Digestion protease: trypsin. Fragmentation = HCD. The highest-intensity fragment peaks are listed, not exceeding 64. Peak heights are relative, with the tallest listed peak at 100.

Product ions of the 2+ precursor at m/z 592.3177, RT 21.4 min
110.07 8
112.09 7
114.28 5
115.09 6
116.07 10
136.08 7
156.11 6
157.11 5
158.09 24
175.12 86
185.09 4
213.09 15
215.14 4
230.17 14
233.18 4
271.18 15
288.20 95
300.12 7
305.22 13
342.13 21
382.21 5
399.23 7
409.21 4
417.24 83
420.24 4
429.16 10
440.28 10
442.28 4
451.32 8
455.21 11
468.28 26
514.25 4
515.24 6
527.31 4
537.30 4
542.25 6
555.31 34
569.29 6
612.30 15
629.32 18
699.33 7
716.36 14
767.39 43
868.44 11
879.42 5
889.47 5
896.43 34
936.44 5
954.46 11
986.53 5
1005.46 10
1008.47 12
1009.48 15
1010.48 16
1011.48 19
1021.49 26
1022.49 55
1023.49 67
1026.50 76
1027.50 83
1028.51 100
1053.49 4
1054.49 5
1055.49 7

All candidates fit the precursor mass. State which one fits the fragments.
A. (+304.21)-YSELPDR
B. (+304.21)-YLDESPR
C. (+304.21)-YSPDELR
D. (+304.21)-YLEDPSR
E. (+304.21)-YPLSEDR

The peptide is (+304.21)-YSPDELR (C). Counting the matched b and y ions gives 5 for A, 3 for B, 9 for C, 3 for D and 3 for E.

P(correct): 99%
Peak labels: 112.09 immonium R-NH3; 136.08 immonium Y; 157.11 y1-H2O; 158.09 y1-NH3; 175.12 y1; 185.09 internal SP; 213.09 internal PD; 271.18 y2-NH3; 288.20 y2; 300.12 internal SPD; 305.22 intact tag; 342.13 internal PDE; 399.23 y3-H2O; 417.24 y3; 429.16 internal SPDE; 440.28 a1; 455.21 internal PDEL; 468.28 b1; 515.24 y4-NH3; 527.31 a2; 537.30 b2-H2O; 555.31 b2; 612.30 y5-NH3; 629.32 y5; 699.33 y6-NH3; 716.36 y6; 767.39 b4; 868.44 a5; 896.43 b5